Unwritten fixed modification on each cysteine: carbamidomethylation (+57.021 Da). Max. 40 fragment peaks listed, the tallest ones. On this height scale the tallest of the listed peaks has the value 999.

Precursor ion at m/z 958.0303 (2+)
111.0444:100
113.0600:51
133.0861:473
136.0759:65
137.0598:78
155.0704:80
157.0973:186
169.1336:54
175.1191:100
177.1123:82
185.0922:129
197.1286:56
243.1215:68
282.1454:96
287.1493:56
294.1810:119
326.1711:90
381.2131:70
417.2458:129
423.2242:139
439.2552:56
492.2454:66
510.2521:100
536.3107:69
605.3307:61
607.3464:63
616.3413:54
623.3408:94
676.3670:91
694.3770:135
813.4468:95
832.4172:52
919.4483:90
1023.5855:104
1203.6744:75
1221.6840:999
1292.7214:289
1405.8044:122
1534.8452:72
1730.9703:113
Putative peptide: SPPVELAPTPIPALDLER (confident)
Modifications: none | Theoretical neutral mass: 1914.0462 Da | Error: -0.1 ppm | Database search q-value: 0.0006 | Organism: Spodoptera frugiperda | Measured neutral mass: 1914.046 Da
Matched peaks: 157.10 = a2, 169.13 = int. PV-CO, 175.12 = y1, 185.09 = b2, 197.13 = int. PV, 282.15 = b3, 294.18 = int. PPV, 326.17 = int. PVE, 381.21 = b4, 417.25 = y3, 423.22 = int. PPVE, 439.26 = int. PVEL, 492.25 = b5-H2O, 510.25 = b5, 536.31 = int. PPVEL, 605.33 = b6-H2O, 607.35 = int. PPVELA, 623.34 = b6, 676.37 = b7-H2O, 694.38 = b7, 813.45 = y7, 1023.59 = y9, 1203.67 = y11-H2O, 1221.68 = y11, 1292.72 = y12, 1405.80 = y13, 1534.85 = y14, 1730.97 = y16

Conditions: The study's record names Spodoptera frugiperda and Trichoplusia ni. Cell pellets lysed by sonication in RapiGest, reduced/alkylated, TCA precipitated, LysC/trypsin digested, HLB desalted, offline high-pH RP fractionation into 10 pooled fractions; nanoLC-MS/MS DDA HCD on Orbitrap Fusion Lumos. The sample: strain: Sf21; material: cells; extract: tryptic peptides, high pH reversed-phase prefractionated; method: MaxQuant Andromeda peak list, HCD FTMS. Digest: trypsin. Peaks come from MaxQuant's processed lists, in which most multiply charged fragments are given as 1+.